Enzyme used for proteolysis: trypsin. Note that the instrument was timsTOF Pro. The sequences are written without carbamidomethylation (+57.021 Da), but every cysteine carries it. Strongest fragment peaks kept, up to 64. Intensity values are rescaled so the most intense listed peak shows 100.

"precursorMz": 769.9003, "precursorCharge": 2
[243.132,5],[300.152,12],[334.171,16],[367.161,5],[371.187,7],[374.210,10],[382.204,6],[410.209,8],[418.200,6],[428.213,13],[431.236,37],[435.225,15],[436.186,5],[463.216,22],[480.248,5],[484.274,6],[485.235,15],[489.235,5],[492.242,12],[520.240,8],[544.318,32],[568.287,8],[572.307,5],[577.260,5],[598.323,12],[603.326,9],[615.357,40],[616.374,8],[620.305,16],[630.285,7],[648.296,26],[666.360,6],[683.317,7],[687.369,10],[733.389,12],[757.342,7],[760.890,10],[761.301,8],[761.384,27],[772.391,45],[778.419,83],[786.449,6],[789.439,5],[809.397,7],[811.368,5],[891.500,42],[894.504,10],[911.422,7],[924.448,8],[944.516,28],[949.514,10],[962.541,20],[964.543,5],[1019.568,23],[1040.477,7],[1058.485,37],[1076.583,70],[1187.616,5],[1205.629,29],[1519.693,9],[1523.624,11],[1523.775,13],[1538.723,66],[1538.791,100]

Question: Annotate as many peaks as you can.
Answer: 374.21 is y4; 431.24 is y5; 544.32 is y6; 615.36 is y7; 778.42 is y8; 891.50 is y9; 962.54 is y10; 1019.57 is y11; 1076.58 is y12; 1205.63 is y13; 603.33 is y13++; 334.17 is b3; 463.22 is b4; 520.24 is b5; 577.26 is b6; 648.30 is b7; 761.38 is b8; 924.45 is b9; 598.32 is y7-NH3; 1187.62 is y13-H2O; 630.29 is b7-H2O; 435.23 is a4; 492.24 is a5; 620.31 is a7; 733.39 is a8; 760.89 is prec-H2O++; 1538.79 is prec; 243.13 is int LE

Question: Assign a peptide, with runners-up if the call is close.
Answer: YGLEGGAIYALGGAAR (prob. 0.99)

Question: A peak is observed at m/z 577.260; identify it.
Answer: m/z 577.260 is b6: the first 6 residues (YGLEGG), charge 1+.

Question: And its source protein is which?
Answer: NAD(FAD)-utilizing dehydrogenase (CCNA_00674, A0A0H3C4C5), residues 251 to 266.

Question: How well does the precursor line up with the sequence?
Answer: The computed m/z is 769.9017; the error is therefore -1.8 ppm.

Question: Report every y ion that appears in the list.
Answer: y4, y5, y6, y7, y8, y9, y10, y11, y12 and y13.